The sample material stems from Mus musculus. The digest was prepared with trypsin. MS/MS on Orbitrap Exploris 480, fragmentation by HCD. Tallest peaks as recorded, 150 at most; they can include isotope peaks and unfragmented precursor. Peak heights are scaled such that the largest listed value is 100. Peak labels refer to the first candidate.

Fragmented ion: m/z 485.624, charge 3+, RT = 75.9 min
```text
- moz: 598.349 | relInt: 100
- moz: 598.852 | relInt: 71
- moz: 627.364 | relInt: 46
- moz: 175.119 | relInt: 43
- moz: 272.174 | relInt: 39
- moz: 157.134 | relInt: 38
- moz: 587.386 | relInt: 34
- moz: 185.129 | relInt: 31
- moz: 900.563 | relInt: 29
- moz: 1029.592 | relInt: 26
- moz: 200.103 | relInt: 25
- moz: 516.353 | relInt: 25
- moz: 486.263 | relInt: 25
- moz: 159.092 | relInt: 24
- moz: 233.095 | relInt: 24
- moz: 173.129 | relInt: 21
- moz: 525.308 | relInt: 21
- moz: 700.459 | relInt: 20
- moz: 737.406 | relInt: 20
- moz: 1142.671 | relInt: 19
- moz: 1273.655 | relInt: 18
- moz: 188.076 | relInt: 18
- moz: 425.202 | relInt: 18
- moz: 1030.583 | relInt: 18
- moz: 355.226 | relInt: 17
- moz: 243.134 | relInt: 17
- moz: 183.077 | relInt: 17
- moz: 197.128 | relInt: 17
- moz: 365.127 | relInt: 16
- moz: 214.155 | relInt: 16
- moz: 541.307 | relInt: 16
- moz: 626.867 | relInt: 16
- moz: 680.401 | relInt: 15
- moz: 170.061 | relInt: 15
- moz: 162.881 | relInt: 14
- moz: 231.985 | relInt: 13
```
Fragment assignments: y4 at 516.353 | y5 +A at 587.386 | y6 +L at 700.459 | y8 +AE at 900.563 | y9 +E at 1029.592 | y10 +L at 1142.671 | b2 +IA at 185.129 | y11-H2O++ at 626.867 | y11-NH3++ at 627.364 | a2 at 157.134
Top candidate: IAQLEAELALQKK
Match confidence: 99%
Molecular formula: C65H115N17O20 | Theoretical neutral mass: 1453.8504 Da | Intensity explained: 30% | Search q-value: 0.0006 | Source protein: Pre-mRNA-splicing regulator WTAP (Wtap, Q9ER69) | Organism: Mus musculus | Neutral mass: 1453.850 Da | Stretches of unproven order: I1-A2, A6-E7, L10-K13